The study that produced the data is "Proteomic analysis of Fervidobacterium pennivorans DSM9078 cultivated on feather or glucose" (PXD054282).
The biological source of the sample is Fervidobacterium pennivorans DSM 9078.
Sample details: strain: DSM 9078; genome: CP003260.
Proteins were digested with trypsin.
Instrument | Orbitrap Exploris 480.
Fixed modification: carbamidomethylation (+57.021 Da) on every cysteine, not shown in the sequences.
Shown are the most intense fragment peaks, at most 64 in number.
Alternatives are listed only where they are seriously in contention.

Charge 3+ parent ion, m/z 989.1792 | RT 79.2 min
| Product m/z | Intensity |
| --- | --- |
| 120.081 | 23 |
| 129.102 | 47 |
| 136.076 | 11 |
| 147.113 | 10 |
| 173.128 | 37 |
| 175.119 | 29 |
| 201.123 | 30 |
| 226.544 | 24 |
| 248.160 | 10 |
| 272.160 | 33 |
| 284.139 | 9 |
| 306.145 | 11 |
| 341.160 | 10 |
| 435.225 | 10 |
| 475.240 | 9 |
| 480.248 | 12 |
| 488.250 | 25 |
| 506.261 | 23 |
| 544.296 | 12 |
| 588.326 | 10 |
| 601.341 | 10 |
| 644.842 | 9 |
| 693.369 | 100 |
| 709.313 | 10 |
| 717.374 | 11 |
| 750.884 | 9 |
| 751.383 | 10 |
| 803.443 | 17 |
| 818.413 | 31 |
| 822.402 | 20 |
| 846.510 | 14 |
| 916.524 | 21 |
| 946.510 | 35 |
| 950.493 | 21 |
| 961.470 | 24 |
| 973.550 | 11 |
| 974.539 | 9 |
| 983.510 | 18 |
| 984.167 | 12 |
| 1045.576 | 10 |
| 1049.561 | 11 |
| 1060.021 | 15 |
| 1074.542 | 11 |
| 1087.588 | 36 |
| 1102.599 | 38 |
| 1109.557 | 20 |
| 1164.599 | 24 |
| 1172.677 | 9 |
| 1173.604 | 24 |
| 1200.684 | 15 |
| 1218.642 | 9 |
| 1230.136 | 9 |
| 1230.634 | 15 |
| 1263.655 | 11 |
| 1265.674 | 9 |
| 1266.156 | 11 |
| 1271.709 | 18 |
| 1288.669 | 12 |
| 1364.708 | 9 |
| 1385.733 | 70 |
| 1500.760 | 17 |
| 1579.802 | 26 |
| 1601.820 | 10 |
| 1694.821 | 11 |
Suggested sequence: ISRFEGLIGNIATNDTVDVKLNDMTTK, probability 0.99
Mods: none
Calculated monoisotopic mass: 2964.5226 Da
Precursor error: -2.3 ppm
Share of listed intensity explained: 37%
Cleavages seen: 17 of 26
From protein: S-layer protein (Ferpe_0956, H9UC23)
Organism: Fervidobacterium pennivorans
Measured neutral mass: 2964.516 Da
Residues the ladder does not order: I1-S2, R3-L7, T13-D15, N22-D23, M24-T25
Fragment assignments: immonium F = 120.081, y1-H2O = 129.102, y1 = 147.113, a2 = 173.128, b2 = 201.123, y2 = 248.160, y4 = 480.248, b10++ = 544.296, y6 = 709.313, b7 = 803.443, y7 = 822.402, b8 = 916.524, y8 = 950.493, b9 = 973.550, precursor-NH3+++ = 983.510, y9 = 1049.561, b10 = 1087.588, y10 = 1164.599, a11 = 1172.677, b11 = 1200.684, y11 = 1263.655, b12 = 1271.709, y12 = 1364.708, b15 = 1601.820, y15 = 1694.821
Another precursor seems to contribute: SIAYAIKVDEAGFVDPWGVKTEIYHR [z=3] - y1 = 175.119, b3 = 272.160, b4 = 435.225, y3 = 475.240, b5 = 506.261, y4 = 588.326, y6 = 818.413, b8 = 846.510, y7 = 946.510, y8 = 1045.576, y9 = 1102.599, b12 = 1218.642, y10 = 1288.669, y11 = 1385.733, y12 = 1500.760, b15 = 1579.802